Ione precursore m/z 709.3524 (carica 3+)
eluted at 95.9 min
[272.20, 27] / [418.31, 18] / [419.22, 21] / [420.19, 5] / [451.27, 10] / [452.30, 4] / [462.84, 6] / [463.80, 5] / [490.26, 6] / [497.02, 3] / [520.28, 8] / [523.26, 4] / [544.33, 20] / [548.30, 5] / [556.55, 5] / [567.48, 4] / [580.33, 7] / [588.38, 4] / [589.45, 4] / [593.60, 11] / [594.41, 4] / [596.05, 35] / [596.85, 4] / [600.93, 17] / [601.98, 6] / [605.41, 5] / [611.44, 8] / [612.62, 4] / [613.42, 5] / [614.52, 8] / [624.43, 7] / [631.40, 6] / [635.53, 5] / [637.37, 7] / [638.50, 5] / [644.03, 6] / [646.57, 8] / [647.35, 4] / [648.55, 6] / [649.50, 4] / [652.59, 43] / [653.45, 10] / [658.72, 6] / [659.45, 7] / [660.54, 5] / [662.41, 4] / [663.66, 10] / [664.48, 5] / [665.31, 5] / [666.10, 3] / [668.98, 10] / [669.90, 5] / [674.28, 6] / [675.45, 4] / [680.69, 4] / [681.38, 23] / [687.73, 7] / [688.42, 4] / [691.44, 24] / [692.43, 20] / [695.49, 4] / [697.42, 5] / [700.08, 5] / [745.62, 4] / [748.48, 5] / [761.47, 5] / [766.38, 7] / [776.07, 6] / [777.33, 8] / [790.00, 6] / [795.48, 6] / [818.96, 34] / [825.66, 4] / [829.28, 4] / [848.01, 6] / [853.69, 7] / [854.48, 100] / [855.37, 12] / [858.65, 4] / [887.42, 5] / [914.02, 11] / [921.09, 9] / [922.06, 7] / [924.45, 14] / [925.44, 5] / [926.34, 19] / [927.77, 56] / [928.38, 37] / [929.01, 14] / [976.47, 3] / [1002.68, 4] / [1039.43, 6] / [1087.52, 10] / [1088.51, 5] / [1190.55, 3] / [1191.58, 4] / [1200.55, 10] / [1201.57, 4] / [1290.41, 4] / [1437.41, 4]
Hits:
1. (tmtpro)-IPFDFYLC(cam)EM(ox)AFPR, high, 99%
Calculated monoisotopic mass: 2125.0337 Da | Explained intensity: 41% | Protein match: Interleukin enhancer-binding factor 2 (ILF2, Q12905) | Residues: 30-43 | Residues the ladder does not order: P2-F3
What each peak is:
y2	272.20
b1	418.31
y3	419.22
y3 13C	420.19
y4	490.26
y8^2+	520.28
b6^2+	544.33
b7^2+	600.93
y5	637.37
b3	662.41
y6	766.38
b4	777.33
b10^2+	818.96
b11^2+	854.48
b5	924.45
b5 13C	925.44
y7	926.34
b12^2+	927.77
b13^2+	976.47
y8	1039.43
b6	1087.52
b6 13C	1088.51
b7	1200.55
b7 13C	1201.57

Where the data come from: The sample is from Homo sapiens. Sample details: material: retina (macular punch inferior to fovea); mixed in multiplex: post-mortem interval 12 h and 18 h, 7 donors; fraction: high pH fraction 31% acetonitrile. The peptides result from digestion with trypsin. Instrument = Orbitrap Eclipse; fragmentation = CID. Expect fragment mass errors of up to 0.5 m/z.